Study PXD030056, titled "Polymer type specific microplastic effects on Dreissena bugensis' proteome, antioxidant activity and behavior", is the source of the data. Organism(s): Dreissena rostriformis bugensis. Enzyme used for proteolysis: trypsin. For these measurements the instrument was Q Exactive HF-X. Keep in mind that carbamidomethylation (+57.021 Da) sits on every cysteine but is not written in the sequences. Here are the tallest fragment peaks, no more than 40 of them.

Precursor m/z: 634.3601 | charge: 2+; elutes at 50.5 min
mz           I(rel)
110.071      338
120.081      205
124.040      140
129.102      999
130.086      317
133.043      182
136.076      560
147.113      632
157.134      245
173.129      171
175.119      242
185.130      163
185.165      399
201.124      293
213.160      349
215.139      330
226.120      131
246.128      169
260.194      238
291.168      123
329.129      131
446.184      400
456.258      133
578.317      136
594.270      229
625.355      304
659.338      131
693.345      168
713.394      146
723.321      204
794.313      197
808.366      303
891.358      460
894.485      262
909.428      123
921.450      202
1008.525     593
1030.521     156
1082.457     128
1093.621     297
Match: EIGRVPNAGNLK (90%)
Mods: none; Molecular formula: C54H94N18O17; Mass error: +1.0 ppm; Share of listed intensity explained: 36%; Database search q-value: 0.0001; Residues whose order the peaks leave open: E1-R4, P6-G9
Annotation:
147.113: y1 +K
260.194: y2 +L
713.394: y7
456.258: b4
894.485: b9
1008.525: b10 +N
129.102: y1-18
130.086: y1-17
215.139: a2
625.355: precursor-18^2